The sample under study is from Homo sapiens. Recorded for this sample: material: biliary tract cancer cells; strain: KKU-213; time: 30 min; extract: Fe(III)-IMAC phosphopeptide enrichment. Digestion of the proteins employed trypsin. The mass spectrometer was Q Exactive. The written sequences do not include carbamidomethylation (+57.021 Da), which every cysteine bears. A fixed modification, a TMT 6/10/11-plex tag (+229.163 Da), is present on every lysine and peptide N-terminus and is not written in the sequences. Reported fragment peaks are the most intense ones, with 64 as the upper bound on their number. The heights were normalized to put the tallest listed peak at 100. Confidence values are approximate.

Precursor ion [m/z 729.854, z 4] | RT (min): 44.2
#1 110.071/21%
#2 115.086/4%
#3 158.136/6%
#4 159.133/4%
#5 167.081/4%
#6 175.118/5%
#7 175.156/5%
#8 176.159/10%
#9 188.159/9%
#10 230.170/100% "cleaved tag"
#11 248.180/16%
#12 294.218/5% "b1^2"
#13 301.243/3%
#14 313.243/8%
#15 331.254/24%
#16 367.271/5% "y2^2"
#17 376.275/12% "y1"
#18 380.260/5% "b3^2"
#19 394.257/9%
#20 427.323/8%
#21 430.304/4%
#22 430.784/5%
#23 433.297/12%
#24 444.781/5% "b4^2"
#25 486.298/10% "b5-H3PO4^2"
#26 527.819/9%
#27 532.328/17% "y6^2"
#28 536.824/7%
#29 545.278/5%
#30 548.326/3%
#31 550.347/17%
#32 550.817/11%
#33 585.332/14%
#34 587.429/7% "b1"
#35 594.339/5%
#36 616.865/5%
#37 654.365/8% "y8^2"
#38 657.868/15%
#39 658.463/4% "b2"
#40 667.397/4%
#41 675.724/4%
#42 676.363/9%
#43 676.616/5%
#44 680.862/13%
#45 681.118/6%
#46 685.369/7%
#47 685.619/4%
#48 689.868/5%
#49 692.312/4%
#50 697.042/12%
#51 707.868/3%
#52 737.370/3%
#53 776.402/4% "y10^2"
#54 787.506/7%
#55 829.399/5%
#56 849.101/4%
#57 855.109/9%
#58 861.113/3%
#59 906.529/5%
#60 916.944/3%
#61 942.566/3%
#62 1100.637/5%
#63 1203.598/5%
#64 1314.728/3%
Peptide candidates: {"KATET(ph)T(ph)DEDEDGGSEKK": "50%", "KATET(ph)TDEDEDGGS(ph)EKK": "30%", "none of these": "20%"}
The peaks do not settle the modification site.
Precursor neutral mass: 2915.387 Da